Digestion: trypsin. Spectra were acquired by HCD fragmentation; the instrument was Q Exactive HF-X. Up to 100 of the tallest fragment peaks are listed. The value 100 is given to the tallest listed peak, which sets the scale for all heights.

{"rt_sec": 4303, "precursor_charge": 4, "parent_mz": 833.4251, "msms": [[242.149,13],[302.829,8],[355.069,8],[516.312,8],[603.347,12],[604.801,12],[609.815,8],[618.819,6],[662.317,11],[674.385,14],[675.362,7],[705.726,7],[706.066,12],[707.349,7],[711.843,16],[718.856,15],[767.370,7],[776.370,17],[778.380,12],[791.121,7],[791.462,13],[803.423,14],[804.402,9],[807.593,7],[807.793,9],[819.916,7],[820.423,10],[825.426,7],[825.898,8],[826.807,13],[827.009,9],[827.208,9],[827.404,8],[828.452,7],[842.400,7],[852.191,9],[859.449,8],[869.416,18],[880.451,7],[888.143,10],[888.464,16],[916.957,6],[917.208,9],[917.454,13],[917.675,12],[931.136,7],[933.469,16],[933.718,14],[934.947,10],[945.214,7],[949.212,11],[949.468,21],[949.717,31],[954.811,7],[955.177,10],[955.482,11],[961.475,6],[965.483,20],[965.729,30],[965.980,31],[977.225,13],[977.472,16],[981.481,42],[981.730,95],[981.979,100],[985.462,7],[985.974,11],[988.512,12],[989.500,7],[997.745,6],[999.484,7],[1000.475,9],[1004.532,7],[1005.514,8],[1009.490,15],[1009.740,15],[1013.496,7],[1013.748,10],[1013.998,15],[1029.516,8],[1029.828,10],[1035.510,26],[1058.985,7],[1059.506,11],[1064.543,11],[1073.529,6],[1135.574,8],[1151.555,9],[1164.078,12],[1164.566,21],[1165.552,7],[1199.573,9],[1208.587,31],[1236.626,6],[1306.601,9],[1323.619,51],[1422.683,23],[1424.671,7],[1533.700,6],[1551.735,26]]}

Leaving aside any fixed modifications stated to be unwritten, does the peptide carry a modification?
No, none.

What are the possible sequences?
1. LISQTGPVHAPIFTMSVEVDGSNFEASGPSKK, probability 99%

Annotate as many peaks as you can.
1323.62 is y13, 1208.59 is y12, 1551.74 is y15, 1035.51 is y30+++, 1422.68 is y14, 869.42 is y17++, 776.37 is y15++, 933.47 is y9-NH3, 711.84 is y14++, 803.42 is y8, 674.39 is y7, 604.80 is y12++, 603.35 is y6, 1164.08 is y22++, 662.32 is y13++, 1064.54 is y10, 934.95 is y18++, 1151.56 is y11, 1199.57 is y23++, 1306.60 is y13-NH3, 516.31 is y5, 825.90 is y16++, 1004.53 is b19++, 1058.99 is y20++, 767.37 is y15-H2O++, 985.46 is y19++, 1533.70 is y15-H2O